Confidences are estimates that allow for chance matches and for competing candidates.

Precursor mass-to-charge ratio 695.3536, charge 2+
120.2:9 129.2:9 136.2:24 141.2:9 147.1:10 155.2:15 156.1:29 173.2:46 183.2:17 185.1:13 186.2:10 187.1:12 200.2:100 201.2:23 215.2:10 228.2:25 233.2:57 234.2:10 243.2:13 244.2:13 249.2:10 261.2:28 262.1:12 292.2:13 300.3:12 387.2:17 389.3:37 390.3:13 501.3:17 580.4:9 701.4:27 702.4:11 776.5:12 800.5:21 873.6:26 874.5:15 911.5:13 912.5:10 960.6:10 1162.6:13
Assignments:
147.1 y1 +K
776.5 y7
873.6 y8 +P
960.6 y9 +S
1162.6 y11 +SD
228.2 b2 +NI
129.2 y1-H2O
200.2 a2
120.2 Imm-F
874.5 y8 M+1
Interpretation: NISDSPPTANVFK, probability 0.85; or another sequence or form, probability 0.15
Molecular formula: C61H96N16O21 | Monoisotopic mass: 1388.6936 Da | Share of listed intensity explained: 29% | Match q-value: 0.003 | Protein match: peptidylprolyl isomerase (LOC413785, A0A7M7L612) | Residues: 144-156 | Organism: Apis mellifera | Cleavage: one end was not made by the enzyme

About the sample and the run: Sample origin: Apis mellifera. Conditions of this sample: material: hemocytes; extract: cell-surface tryptic shaving peptides. The proteins underwent trypsin digestion. For these measurements the instrument was Orbitrap Exploris 240 and fragmentation was done by HCD. The fragment scans are low resolution (about ±0.5 m/z).